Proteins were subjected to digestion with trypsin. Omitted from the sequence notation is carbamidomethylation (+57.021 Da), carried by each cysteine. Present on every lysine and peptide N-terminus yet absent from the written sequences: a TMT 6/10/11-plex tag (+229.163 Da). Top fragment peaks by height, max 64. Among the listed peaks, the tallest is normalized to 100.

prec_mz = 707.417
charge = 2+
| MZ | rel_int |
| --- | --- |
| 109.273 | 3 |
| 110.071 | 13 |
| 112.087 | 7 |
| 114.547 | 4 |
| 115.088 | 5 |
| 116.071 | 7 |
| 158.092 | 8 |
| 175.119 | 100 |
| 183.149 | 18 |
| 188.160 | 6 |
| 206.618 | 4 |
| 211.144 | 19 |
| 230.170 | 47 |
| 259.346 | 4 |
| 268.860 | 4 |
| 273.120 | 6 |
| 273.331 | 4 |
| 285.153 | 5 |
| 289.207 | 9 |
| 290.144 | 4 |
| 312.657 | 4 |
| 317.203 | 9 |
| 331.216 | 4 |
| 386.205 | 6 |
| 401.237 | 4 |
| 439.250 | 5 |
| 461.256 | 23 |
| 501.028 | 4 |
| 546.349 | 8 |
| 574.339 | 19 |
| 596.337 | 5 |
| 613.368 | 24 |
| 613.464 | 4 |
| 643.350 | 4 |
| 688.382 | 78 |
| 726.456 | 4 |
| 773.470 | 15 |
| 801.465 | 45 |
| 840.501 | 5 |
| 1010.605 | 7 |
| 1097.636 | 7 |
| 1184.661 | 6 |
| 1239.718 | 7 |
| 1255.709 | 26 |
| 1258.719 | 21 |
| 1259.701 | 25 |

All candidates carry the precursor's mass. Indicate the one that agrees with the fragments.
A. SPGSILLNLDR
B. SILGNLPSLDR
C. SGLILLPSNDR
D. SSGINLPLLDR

(D)
Matches (b and y ions) = 5 for A, 5 for B, 5 for C and 13 for D.

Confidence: very strong, 99%
Assignments: y1 +R at 175.119; y2 +D at 290.144; y5 +PLL at 613.368; y6 +L at 726.456; y7 +N at 840.501; y9 +GI at 1010.605; y10 +S at 1097.636; b1 +S at 317.203; b3 +SG at 461.256; b4 +I at 574.339; b5 +N at 688.382; b6 +L at 801.465; b10 at 1239.718; y1-NH3 at 158.092; y2-NH3 at 273.120; y3-NH3 at 386.205; y5-NH3 at 596.337; a1 at 289.207; a4 at 546.349; a6 at 773.470; internal LP-CO at 183.149; internal LP at 211.144; immonium R-NH3 at 112.087; cleaved tag at 230.170